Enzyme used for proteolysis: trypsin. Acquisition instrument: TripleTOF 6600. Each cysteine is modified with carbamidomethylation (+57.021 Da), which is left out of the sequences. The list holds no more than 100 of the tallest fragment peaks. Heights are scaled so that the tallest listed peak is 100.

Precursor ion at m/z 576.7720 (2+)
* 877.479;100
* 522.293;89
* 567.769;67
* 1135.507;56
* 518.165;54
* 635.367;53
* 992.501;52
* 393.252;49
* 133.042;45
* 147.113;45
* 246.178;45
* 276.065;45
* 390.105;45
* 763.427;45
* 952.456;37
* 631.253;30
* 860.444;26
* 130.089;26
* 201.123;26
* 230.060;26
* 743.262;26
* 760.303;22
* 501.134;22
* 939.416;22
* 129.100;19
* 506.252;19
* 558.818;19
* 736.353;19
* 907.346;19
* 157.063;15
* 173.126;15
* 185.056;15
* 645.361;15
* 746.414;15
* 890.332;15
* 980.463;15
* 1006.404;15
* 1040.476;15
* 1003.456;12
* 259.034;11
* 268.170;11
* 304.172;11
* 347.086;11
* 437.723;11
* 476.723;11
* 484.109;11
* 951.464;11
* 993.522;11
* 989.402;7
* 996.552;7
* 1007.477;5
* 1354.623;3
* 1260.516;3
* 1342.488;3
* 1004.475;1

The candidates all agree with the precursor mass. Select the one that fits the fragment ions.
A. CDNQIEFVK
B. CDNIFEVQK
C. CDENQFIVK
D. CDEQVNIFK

Answer: A

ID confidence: secure
Fragment ions: y1 = 147.113, y2 = 246.178, y3 = 393.252, y4 = 522.293, y5 = 635.367, y6 = 763.427, y7 = 877.479, y8 = 992.501, b2 = 276.065, b3 = 390.105, b4 = 518.165, b5 = 631.253, b6 = 760.303, b7 = 907.346, y1-H2O = 129.100, y6-NH3 = 746.414, y7-NH3 = 860.444, b4-NH3 = 501.134, b6-NH3 = 743.262, b7-NH3 = 890.332, b8-NH3 = 989.402, a1 = 133.042, precursor-H2O^2 = 567.769